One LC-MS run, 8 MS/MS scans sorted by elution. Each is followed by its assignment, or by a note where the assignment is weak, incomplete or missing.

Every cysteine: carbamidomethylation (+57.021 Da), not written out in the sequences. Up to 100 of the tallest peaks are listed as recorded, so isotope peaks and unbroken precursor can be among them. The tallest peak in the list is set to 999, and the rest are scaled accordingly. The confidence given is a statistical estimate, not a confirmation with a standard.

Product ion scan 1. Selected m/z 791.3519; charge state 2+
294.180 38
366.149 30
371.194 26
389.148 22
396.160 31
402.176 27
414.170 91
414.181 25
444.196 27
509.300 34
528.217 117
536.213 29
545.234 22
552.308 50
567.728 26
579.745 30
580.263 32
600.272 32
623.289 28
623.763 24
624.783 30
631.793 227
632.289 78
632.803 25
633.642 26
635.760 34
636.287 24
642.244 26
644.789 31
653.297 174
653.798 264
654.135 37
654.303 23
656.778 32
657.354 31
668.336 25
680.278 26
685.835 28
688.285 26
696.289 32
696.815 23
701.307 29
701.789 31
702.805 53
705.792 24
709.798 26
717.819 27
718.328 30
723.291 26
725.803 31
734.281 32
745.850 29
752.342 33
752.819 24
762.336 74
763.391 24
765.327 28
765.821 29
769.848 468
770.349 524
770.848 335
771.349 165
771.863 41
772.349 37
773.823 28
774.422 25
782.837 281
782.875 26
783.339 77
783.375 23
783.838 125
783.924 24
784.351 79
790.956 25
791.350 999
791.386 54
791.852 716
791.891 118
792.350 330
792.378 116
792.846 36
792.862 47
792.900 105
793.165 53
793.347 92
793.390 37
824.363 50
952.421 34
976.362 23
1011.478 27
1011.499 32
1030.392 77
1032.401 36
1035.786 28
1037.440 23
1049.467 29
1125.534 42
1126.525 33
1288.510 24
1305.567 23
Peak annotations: {"294.180": "y2", "552.308": "y4", "653.297": "y10^2", "717.819": "y11^2", "414.170": "b3", "528.217": "b4", "1030.392": "b8", "1288.510": "b10", "763.391": "y6-NH3", "644.789": "y10-NH3^2", "396.160": "b3-H2O", "635.760": "b10-H2O^2", "782.837": "precursor-NH3^2", "791.350": "precursor^2", "366.149": "internal HNN", "653.798": "y10^2 isotope", "654.303": "y10^2 2nd isotope", "783.339": "precursor-NH3^2 isotope", "783.838": "precursor-NH3^2 2nd isotope", "791.852": "precursor^2 isotope", "792.350": "precursor^2 2nd isotope", "792.846": "precursor^2 3rd isotope"}
Top hit: FEHNNCLDK(carb)SFK (prob. 0.85)
Calculated mass: 1580.7042 Da

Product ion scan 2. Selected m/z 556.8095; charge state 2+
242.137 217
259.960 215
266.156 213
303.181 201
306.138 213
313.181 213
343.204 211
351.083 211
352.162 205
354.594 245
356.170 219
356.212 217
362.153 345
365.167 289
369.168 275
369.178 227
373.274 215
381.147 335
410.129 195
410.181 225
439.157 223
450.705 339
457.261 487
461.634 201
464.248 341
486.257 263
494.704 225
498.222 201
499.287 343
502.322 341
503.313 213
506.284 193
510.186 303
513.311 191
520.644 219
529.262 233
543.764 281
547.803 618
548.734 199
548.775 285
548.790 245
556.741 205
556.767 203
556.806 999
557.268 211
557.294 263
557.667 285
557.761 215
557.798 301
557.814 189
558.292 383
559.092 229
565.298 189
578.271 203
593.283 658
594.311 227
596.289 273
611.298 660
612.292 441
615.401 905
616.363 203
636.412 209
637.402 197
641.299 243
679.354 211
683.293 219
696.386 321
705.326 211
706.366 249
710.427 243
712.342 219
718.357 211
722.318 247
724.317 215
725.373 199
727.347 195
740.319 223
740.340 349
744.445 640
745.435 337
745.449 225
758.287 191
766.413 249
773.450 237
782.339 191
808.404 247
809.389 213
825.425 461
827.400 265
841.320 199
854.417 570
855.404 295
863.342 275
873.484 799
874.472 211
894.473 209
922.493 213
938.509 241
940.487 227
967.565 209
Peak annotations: {"373.274": "y3", "502.322": "y4", "615.401": "y5", "744.445": "y6", "873.484": "y7", "369.178": "b3", "498.222": "b4", "611.298": "b5", "740.340": "b6", "593.283": "b5-H2O", "722.318": "b6-H2O", "712.342": "a6", "547.803": "precursor-H2O^2", "556.806": "precursor^2", "356.212": "internal LEL", "745.449": "y6 isotope"}
Top hit: E(-h2o)KEELELLK (prob. 0.85)
Calculated mass: 1111.6125 Da

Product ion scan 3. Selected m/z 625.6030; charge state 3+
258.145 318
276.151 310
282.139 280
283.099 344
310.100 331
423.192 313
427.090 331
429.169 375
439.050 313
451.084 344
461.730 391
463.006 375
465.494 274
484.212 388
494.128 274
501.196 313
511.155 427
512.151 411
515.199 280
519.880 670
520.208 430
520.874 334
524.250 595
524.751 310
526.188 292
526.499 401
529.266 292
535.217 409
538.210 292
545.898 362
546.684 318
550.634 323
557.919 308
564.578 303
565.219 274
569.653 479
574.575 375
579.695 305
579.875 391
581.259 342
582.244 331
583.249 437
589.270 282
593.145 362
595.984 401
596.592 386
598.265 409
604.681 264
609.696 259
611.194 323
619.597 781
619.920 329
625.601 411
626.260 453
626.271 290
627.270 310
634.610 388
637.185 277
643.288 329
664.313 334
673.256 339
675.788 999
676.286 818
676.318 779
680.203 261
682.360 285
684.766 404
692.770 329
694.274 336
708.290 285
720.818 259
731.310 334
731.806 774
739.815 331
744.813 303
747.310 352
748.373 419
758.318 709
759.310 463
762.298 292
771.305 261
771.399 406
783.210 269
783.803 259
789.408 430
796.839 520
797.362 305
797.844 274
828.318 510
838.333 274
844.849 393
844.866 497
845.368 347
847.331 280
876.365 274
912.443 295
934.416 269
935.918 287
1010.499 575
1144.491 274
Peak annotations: {"276.151": "y2", "676.318": "y5", "789.408": "y6", "524.250": "y8^2", "675.788": "y11^2", "739.815": "y12^2", "844.866": "y14^2", "582.244": "b6", "828.318": "b8", "258.145": "y2-H2O", "529.266": "y4-H2O", "771.399": "y6-H2O", "1144.491": "y9-H2O", "731.310": "y12-NH3^2", "282.139": "b3-H2O", "565.219": "b6-NH3", "619.597": "precursor-H2O^3", "619.920": "precursor-NH3^3", "625.601": "precursor^3", "283.099": "internal N(-nh3)QG", "524.751": "y8^2 isotope", "676.286": "y11^2 isotope", "845.368": "y14^2 isotope"}
Top hit: DAIN(-nh3)QGMDEELERDEK (prob. 0.40); else DAINQ(-nh3)GMDEELERDEK (prob. 0.10)
The peaks do not settle the modification site.

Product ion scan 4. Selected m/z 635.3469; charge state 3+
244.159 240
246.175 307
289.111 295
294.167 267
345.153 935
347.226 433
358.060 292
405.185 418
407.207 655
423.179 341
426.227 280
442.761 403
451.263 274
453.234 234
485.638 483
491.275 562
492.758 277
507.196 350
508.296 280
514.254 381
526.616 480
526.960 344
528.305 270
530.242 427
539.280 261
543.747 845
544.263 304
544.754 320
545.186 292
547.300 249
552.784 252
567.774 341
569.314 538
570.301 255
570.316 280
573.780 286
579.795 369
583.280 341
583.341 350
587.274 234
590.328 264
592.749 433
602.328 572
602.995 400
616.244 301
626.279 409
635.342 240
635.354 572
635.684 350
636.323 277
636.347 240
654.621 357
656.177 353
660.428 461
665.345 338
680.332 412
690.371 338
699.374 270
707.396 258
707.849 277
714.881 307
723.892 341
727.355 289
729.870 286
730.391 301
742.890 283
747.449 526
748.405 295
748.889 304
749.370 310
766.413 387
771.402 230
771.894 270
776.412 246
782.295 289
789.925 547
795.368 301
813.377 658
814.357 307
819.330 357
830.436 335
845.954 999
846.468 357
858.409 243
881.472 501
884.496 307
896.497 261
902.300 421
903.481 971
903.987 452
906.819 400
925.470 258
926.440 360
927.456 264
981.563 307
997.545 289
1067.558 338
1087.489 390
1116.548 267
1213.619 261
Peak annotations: {"246.175": "y2", "347.226": "y3", "660.428": "y6", "747.449": "y7", "884.496": "y8", "442.761": "y8^2", "981.563": "y9", "590.328": "y11^2", "690.371": "y13^2", "845.954": "y16^2", "602.328": "y18^3", "729.870": "b15^2", "547.300": "y10-NH3^2", "730.391": "y14-NH3^2", "707.396": "b8-H2O", "776.412": "b9-H2O", "570.301": "b12-H2O^2"}
Top hit: VGGLTPSLS(-h2o)EPHSTLVTVK (prob. 0.15); else VGGLT(-h2o)PSLSEPHSTLVTVK (prob. 0.10); else VGGLTPS(-h2o)LSEPHSTLVTVK (prob. 0.10); else VGGLTPSLSE(-h2o)PHSTLVTVK (prob. 0.05)
The peaks do not settle the modification site.

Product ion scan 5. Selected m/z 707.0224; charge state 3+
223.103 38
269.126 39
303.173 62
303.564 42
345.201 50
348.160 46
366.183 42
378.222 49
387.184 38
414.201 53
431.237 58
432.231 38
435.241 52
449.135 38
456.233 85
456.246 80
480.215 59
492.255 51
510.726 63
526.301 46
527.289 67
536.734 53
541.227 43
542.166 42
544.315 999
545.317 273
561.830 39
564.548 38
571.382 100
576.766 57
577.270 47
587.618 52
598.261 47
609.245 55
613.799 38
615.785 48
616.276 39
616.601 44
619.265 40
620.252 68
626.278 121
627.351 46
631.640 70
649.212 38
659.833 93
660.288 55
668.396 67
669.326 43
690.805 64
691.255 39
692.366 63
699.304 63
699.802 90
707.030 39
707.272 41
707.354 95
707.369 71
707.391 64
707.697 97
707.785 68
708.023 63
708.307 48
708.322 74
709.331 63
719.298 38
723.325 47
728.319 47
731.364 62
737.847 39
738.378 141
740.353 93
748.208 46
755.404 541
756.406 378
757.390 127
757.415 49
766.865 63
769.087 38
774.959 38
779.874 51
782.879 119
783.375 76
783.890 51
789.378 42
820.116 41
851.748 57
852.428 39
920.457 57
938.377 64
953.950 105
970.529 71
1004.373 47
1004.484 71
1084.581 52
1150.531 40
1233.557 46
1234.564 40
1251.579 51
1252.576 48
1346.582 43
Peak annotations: {"303.173": "y2", "431.237": "y3", "544.315": "y4", "627.351": "y5", "755.404": "y6", "1084.581": "y9", "782.879": "y13^2", "953.950": "y16^2", "669.326": "y17^3", "456.246": "b4", "692.366": "b6", "920.457": "b8", "1150.531": "b10", "1251.579": "b11", "626.278": "b11^2", "414.201": "y3-NH3", "526.301": "y4-H2O", "527.289": "y4-NH3", "738.378": "y6-NH3", "1233.557": "b11-H2O", "737.847": "b13-H2O^2", "779.874": "b14-NH3^2", "480.215": "internal NEVH", "545.317": "y4 isotope", "756.406": "y6 isotope", "757.415": "y6 2nd isotope", "783.375": "y13^2 isotope", "1234.564": "b11-H2O isotope", "1252.576": "b11 isotope"}
Top hit: LVNEVHEVDDTIQT(-h2o)LQQR (prob. 0.90)
Calculated mass: 2118.0705 Da

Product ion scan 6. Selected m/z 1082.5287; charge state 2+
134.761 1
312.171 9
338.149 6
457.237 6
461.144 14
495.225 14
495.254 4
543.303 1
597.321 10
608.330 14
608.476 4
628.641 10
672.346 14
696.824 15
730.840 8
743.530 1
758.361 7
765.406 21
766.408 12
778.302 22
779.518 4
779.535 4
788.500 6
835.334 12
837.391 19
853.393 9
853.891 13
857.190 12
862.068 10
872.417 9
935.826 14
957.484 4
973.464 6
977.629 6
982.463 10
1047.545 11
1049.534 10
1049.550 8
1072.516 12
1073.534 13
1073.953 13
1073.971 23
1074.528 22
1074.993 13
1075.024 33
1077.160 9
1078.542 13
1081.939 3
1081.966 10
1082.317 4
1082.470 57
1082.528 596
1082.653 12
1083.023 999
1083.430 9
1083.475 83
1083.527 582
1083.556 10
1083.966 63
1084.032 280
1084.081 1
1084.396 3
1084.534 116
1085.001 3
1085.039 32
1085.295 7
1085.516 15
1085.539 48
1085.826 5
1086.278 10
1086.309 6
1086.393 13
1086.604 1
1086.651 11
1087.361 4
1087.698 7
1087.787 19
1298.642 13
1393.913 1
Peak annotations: {"312.171": "y2", "597.321": "y4", "765.406": "y6", "1047.545": "y9", "543.303": "b5", "973.464": "b9", "1073.534": "precursor-H2O^2", "1082.528": "precursor^2", "766.408": "y6 isotope", "1083.023": "precursor^2 isotope", "1083.527": "precursor^2 2nd isotope", "1084.032": "precursor^2 3rd isotope"}
Top hit: PGFLQQSQSSGPGQPAVWHR (prob. 0.75)

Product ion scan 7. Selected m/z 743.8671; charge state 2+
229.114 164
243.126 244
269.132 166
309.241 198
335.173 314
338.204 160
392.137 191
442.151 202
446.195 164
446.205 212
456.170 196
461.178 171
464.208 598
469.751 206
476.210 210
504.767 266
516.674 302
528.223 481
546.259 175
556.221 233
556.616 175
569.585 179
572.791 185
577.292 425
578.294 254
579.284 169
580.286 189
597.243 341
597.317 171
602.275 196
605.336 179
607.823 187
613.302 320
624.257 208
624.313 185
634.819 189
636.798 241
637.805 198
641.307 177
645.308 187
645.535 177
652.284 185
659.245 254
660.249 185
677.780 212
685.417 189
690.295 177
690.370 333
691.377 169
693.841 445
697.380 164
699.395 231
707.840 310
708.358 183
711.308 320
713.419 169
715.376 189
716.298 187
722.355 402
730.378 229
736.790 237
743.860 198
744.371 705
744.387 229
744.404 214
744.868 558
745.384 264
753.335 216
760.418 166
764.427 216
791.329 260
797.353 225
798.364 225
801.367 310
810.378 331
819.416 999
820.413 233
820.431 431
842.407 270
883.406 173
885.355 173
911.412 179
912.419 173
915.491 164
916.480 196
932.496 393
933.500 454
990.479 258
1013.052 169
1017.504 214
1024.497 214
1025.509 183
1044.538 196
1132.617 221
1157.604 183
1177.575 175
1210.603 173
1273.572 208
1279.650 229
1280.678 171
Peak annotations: {"335.173": "y3", "464.208": "y4", "577.292": "y5", "690.370": "y6", "819.416": "y7", "932.496": "y8", "636.798": "y11^2", "797.353": "b7", "446.205": "y4-H2O", "743.860": "precursor^2", "578.294": "y5 isotope", "691.377": "y6 isotope", "820.413": "y7 isotope", "933.500": "y8 isotope"}
Top hit: TLND(-h2o)ELEIIEGMK (prob. 0.35); else TLNDE(-h2o)LEIIEGMK (prob. 0.30); else T(-h2o)LNDELEIIEGMK (prob. 0.25)
The peaks do not settle the modification site.

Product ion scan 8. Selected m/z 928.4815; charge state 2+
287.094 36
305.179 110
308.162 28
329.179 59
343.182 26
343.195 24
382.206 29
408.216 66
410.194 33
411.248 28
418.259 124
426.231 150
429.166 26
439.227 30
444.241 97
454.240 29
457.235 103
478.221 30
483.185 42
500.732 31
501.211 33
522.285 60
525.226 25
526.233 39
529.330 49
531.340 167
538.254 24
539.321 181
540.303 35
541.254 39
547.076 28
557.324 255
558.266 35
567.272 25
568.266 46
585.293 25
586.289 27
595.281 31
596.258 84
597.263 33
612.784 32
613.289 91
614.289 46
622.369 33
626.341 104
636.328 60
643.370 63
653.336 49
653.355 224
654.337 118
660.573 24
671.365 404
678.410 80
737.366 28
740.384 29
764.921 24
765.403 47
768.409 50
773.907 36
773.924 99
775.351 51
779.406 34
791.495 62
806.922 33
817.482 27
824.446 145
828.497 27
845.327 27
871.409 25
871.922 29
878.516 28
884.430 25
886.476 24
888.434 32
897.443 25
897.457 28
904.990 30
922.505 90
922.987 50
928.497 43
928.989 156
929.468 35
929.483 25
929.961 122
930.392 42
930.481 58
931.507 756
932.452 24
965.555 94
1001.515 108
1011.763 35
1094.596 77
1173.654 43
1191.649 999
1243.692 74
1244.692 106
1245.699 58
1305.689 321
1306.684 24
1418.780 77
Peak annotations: {"457.235": "y4", "775.351": "y8", "888.434": "y9", "871.922": "y17^2", "558.266": "b5", "768.409": "b7", "439.227": "y4-H2O", "653.336": "b6-H2O"}
Top hit: LLGNCLPTVLSSGSTIHS (prob. 0.25); else LIGNCLPTVLSSGSTIHS (prob. 0.25); else QTRPERSLATGQPATSR (prob. 0.05)

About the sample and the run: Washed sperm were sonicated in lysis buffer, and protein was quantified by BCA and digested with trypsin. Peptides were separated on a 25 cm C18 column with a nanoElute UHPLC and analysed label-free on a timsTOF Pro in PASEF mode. Experimental condition: organism: Macaca fascicularis; material: sperm. Peptides were generated by digestion with trypsin. Acquisition instrument: timsTOF Pro.